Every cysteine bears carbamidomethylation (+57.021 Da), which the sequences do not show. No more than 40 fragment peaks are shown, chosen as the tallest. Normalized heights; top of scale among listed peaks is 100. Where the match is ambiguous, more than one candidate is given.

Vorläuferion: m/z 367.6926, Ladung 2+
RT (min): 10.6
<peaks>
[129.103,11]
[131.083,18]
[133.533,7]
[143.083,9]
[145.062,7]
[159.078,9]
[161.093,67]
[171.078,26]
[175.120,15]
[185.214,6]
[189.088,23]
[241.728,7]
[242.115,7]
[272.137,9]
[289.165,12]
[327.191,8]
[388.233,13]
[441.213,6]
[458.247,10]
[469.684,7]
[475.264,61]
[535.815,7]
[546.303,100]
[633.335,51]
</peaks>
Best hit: TSASVNR 99%
Elemental formula: C28H51N11O12 | Calculated monoisotopic mass: 733.3719 Da | Error: -1.7 ppm | Share of listed intensity explained: 83% | Bond coverage: 6 of 6 | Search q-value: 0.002 | Termini: one end was not made by the enzyme | Order not fixed by the main ion series: none
Explained peaks: 546.303: y5 | 161.093: a2 | 475.264: y4 | 633.335: y6 | 171.078: b2-H2O | 189.088: b2 | 131.083: int. SA-CO | 175.120: y1 | 388.233: y3 | 289.165: y2 | 159.078: int. SA | 272.137: y2-NH3 | 242.115: b3-H2O

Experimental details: Digestion: trypsin. The instrument in this experiment was Orbitrap Exploris 480; ions were fragmented by HCD.